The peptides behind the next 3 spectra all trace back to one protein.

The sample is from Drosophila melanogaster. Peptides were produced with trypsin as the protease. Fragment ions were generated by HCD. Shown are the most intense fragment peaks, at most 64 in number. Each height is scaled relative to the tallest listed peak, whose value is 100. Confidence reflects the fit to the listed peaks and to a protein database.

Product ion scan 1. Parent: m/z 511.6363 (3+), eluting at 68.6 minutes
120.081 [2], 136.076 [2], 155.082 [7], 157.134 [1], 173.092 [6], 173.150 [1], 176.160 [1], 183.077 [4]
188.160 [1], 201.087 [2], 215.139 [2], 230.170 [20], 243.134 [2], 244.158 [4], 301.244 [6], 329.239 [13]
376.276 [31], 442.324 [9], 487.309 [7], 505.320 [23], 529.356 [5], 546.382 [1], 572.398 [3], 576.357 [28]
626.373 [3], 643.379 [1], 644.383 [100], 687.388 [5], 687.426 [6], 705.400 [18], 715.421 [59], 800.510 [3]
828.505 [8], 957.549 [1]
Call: (tmt)-VLSDAIEAEK(tmt)
Assignment confidence: confident
Ions assigned: 173.092 (internal-EA-CO); 183.077 (internal-EA-H2O); 201.087 (internal-EA); 215.139 (internal-IE-CO); 230.170 (tag ion); 243.134 (internal-IE); 244.158 (y2-H2O++); 301.244 (a1); 329.239 (b1); 376.276 (y1); 442.324 (b2); 487.309 (y2-H2O); 505.320 (y2); 529.356 (b3); 576.357 (y3); 626.373 (b4-H2O); 644.383 (b4); 687.388 (y4-H2O); 687.426 (a5); 705.400 (y4); 715.421 (b5); 800.510 (a6); 828.505 (b6); 957.549 (b7)

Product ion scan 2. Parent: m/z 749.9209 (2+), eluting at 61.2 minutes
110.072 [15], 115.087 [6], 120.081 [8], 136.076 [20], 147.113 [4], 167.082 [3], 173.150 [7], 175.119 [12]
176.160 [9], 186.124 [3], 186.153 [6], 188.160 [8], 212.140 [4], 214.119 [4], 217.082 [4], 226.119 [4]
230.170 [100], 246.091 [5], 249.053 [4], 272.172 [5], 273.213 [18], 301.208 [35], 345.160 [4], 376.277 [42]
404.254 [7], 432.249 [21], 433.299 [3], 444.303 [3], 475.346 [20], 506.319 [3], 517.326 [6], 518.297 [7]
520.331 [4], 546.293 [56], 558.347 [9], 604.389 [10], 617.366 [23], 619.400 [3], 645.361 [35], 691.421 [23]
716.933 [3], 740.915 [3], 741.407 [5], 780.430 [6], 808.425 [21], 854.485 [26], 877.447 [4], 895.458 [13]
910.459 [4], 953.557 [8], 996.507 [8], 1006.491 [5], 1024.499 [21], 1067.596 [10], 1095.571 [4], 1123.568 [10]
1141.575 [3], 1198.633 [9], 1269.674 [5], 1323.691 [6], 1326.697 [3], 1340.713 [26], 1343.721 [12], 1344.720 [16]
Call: (tmt)-AMNVYSEVK(tmt)
Assignment confidence: confident
Ions assigned: 136.076 (immonium Y); 186.124 (internal-NV-CO); 214.119 (internal-NV); 217.082 (internal-SE); 230.170 (tag ion); 246.091 (internal-MN); 273.213 (a1); 301.208 (b1); 345.160 (internal-MNV); 376.277 (y1); 404.254 (a2); 432.249 (b2); 475.346 (y2); 518.297 (a3); 546.293 (b3); 604.389 (y3); 617.366 (a4); 645.361 (b4); 691.421 (y4); 740.915 (p-H2O++); 741.407 (p-NH3++); 780.430 (a5); 808.425 (b5); 854.485 (y5); 877.447 (b6-H2O); 895.458 (b6); 953.557 (y6); 996.507 (a7); 1006.491 (b7-H2O); 1024.499 (b7); 1067.596 (y7); 1095.571 (a8); 1123.568 (b8); 1198.633 (y8)

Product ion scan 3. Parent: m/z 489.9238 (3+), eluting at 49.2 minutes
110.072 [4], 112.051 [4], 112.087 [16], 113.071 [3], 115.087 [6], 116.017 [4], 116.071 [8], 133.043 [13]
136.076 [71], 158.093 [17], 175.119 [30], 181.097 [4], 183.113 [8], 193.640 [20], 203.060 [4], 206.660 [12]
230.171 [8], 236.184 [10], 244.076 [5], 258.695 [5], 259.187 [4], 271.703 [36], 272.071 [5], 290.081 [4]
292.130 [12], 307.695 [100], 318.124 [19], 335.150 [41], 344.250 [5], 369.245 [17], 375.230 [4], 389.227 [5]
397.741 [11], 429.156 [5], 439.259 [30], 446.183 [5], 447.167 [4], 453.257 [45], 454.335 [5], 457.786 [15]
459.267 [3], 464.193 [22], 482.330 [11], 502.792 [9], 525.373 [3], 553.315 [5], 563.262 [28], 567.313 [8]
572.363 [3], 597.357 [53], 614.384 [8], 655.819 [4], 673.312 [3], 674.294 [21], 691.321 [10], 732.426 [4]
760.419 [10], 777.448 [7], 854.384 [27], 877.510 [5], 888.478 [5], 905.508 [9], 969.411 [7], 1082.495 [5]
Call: (tmt)-RLDYQVEC(cam)R
Assignment confidence: confident
Ions assigned: 112.087 (immonium R-NH3); 133.043 (immonium C(cam)); 136.076 (immonium Y); 158.093 (y1-NH3); 175.119 (y1); 193.640 (b1++); 230.171 (tag ion); 272.071 (internal-EC(cam)-H2O); 290.081 (internal-EC(cam)); 292.130 (internal-YQ); 307.695 (b3++); 318.124 (y2-NH3); 335.150 (y2); 389.227 (b4++); 446.183 (y3-H2O); 447.167 (y3-NH3); 453.257 (b5++); 464.193 (y3); 482.330 (b2-NH3); 502.792 (b6++); 563.262 (y4); 567.313 (b7++); 597.357 (b3-NH3); 614.384 (b3); 673.312 (y5-H2O); 674.294 (y5-NH3); 691.321 (y5); 760.419 (b4-NH3); 777.448 (b4); 854.384 (y6); 877.510 (a5); 888.478 (b5-NH3); 905.508 (b5); 969.411 (y7); 1082.495 (y8)

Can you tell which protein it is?
ATP synthase subunit b, mitochondrial (ATPsynB, Q94516).

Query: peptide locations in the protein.
VLSDAIEAEK (135-144), AMNVYSEVK (176-184), RLDYQVECR (186-194).

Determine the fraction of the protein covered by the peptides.
Covered residues: 28/243 (12%).